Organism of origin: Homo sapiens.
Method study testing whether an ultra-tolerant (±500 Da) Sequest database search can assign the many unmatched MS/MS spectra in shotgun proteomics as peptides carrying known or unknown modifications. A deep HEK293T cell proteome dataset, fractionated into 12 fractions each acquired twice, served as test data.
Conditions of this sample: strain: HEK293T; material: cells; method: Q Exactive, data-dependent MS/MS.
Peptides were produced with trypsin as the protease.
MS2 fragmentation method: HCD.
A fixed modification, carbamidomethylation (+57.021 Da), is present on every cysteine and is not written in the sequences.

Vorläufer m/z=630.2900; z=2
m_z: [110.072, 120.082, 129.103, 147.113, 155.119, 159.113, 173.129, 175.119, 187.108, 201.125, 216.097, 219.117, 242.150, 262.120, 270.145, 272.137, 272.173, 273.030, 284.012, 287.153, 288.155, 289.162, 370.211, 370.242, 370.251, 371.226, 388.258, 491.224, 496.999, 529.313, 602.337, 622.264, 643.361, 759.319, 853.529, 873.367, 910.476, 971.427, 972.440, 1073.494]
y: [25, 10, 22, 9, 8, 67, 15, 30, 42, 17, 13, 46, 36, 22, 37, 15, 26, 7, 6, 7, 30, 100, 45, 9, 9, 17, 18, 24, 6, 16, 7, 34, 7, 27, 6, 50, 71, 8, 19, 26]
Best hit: SVTVNHMSDNR
Confidence in the match: good, 90%
PTMs: none
Calculated monoisotopic mass: 1258.5724 Da
Error: -5.5 ppm
Explained intensity: 57%
Cleavages seen: 8 of 10
Source protein: Bridge-like lipid transfer protein family member 3B (BLTP3B, A0JNW5)
Residues: 922-932
Organism: Homo sapiens
Neutral mass: 1258.565 Da
Order not shown by the fragments: S1-V2, S8-D9
Annotated peaks: 289.162 is y2; 159.113 is a2; 873.367 is y7; 187.108 is b2; 270.145 is b3-H2O; 622.264 is y5; 175.119 is y1; 288.155 is b3; 759.319 is y6; 1073.494 is y9; 110.072 is imm H; 491.224 is y4; 972.440 is y8; 201.125 is int VT; 173.129 is int VT-CO; 272.137 is y2-NH3; 971.427 is b9